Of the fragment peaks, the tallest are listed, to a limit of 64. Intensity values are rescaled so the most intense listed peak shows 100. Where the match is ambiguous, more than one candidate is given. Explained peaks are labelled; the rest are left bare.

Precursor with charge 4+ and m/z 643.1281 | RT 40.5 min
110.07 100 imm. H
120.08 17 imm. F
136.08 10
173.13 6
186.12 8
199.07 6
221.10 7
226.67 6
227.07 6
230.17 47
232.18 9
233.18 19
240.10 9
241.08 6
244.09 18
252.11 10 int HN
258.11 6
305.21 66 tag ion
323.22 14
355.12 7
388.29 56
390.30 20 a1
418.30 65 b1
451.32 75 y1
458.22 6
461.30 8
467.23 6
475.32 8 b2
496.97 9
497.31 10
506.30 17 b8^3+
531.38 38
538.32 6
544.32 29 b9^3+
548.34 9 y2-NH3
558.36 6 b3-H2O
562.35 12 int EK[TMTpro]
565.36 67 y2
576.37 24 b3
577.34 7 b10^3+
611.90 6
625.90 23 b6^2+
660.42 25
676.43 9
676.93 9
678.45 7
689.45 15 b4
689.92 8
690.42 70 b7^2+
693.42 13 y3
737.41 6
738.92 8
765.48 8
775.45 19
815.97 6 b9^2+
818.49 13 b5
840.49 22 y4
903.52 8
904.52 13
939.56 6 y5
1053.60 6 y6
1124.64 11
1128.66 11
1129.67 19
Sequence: [TMTpro]-IGTLEK[TMTpro]EHNVFQNK[TMTpro]
Confidence in the match: confident
Formula: C97[13C]21H192N24[15N]6O32
Precursor mass error: -0.5 ppm
Organism: Homo sapiens
Neutral mass: 2568.483 Da

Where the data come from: The analysed material came from Homo sapiens. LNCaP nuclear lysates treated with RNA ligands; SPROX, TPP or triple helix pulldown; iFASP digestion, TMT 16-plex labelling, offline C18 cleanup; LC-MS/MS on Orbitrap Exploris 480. Recorded for this sample: strain: LNCaP; material: nuclear lysate. Digestion: trypsin. Data were collected with HCD fragmentation on Orbitrap Exploris 480.